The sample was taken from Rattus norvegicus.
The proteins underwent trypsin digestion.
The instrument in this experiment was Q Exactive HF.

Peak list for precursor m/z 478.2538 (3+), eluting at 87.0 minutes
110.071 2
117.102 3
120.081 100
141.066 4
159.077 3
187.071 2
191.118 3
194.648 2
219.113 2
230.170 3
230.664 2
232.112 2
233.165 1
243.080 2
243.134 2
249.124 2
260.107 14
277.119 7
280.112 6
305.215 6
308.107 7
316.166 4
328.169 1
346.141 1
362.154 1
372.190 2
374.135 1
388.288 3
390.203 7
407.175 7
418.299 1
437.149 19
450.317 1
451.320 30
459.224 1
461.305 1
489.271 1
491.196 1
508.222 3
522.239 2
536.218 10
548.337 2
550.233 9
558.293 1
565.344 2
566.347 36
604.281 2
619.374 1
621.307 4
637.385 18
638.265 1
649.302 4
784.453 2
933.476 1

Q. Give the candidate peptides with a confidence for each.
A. VC[Carbamidomethyl]FELFADK[TMTpro] (confidence 99%)

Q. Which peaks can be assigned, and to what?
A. 120.081 is immonium F; 159.077 is internal AD-CO; 187.071 is internal AD; 191.118 is internal FA-CO; 219.113 is internal FA; 232.112 is a2; 243.134 is internal EL; 249.124 is internal FE-CO; 260.107 is b2; 277.119 is internal FE; 280.112 is internal C[Carbamidomethyl]F-CO; 305.215 is cleaved tag; 308.107 is internal C[Carbamidomethyl]F; 372.190 is internal FEL-H2O; 390.203 is internal FEL; 407.175 is b3; 437.149 is internal C[Carbamidomethyl]FE; 451.320 is y1; 508.222 is a4; 536.218 is b4; 548.337 is y2-H2O; 550.233 is internal C[Carbamidomethyl]FEL; 566.347 is y2; 619.374 is y3-H2O; 621.307 is a5; 637.385 is y3; 649.302 is b5; 784.453 is y4

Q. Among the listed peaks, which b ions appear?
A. b2, b3, b4 and b5.